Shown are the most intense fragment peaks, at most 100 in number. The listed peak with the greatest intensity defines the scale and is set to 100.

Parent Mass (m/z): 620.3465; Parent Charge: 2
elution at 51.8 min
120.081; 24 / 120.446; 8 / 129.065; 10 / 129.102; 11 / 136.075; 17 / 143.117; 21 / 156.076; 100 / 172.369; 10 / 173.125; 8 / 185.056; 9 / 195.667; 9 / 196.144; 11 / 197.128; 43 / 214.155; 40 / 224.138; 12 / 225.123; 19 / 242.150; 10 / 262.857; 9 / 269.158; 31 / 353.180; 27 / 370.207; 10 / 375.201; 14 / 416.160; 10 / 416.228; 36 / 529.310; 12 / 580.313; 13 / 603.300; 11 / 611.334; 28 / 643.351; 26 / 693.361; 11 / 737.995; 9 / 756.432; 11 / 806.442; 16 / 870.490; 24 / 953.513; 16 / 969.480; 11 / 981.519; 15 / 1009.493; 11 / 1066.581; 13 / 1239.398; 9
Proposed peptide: QLQNLNIFLH (0.99)
Molecular formula: C57H90N16O15
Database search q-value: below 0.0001
Peak annotations: 156.076 [y1]; 269.158 [y2]; 416.228 [y3]; 529.310 [y4]; 643.351 [y5]; 756.432 [y6]; 870.490 [y7]; 242.150 [b2]; 370.207 [b3]; 981.519 [y8-NH3]; 224.138 [b2-H2O]; 225.123 [b2-NH3]; 353.180 [b3-NH3]; 580.313 [b5-NH3]; 693.361 [b6-H2O]; 806.442 [b7-H2O]; 953.513 [b8-H2O]; 214.155 [a2]; 611.334 [p-H2O^2]; 375.201 [internal-NIF]; 120.081 [imm. F]

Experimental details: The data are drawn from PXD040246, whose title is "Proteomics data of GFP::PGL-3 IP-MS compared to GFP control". The sample was obtained from Caenorhabditis elegans. Sample conditions: material: embryos; treatment: heat stress (26 °C); extract: GFP-Trap immunoprecipitation. Proteolysis was carried out with trypsin. Recorded with HCD fragmentation (instrument: Orbitrap Exploris 480).